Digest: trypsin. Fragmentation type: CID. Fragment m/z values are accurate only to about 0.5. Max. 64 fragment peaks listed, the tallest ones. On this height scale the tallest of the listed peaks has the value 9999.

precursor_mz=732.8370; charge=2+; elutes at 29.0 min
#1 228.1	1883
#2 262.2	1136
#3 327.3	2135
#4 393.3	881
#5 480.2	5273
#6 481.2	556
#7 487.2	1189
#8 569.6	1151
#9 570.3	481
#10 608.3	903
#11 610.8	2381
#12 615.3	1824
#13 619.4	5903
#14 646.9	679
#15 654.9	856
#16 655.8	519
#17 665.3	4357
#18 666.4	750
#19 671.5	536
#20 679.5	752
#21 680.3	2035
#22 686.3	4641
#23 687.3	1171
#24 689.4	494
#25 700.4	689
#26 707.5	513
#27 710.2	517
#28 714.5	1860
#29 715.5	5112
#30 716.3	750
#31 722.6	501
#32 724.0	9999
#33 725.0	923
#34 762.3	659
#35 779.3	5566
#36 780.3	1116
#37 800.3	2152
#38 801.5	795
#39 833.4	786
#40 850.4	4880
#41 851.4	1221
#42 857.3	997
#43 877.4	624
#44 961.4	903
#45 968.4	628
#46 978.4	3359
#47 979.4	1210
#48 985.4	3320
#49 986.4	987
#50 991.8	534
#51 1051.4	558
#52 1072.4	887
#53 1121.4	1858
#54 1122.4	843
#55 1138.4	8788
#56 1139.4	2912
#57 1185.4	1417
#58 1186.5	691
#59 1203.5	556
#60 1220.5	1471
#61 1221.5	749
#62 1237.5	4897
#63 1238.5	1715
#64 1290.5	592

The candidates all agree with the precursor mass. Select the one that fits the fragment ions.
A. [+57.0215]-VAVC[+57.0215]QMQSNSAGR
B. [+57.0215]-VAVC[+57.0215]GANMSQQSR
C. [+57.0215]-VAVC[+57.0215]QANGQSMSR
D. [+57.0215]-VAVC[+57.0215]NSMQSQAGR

Option C. Matched b and y ions by option: 13 for A, 14 for B, 24 for C and 10 for D.

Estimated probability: 90%
Peak annotations: y2 +SR (262.2), y3 +M (393.3), y4 +S (480.2), y5 +Q (608.3), y6 +G (665.3), y7 +N (779.3), y8 +A (850.4), y9 +Q (978.4), y10 +C[+57.0215] (1138.4), y10++ (569.6), y11 +V (1237.5), y11++ (619.4), y12++ +A (654.9), b2 +[+57.0215]-VA (228.1), b3 +V (327.3), b4 +C[+57.0215] (487.2), b5 +Q (615.3), b6 +A (686.3), b7 +N (800.3), b8 +G (857.3), b9 +Q (985.4), b10 +S (1072.4), b11 +M (1203.5), y7-NH3 (762.3), y8-NH3 (833.4), y9-NH3 (961.4), y10-NH3 (1121.4), y11-NH3 (1220.5), b9-NH3 (968.4), b11-H2O (1185.4), parent-H2O++ (724.0), y4 isotope (481.2), y6 isotope (666.4), b6 isotope (687.3), y7 isotope (780.3), b7 isotope (801.5), y8 isotope (851.4), y9 isotope (979.4), b9 isotope (986.4), y10-NH3 isotope (1122.4), y10 isotope (1139.4), y11-NH3 isotope (1221.5), y11 isotope (1238.5)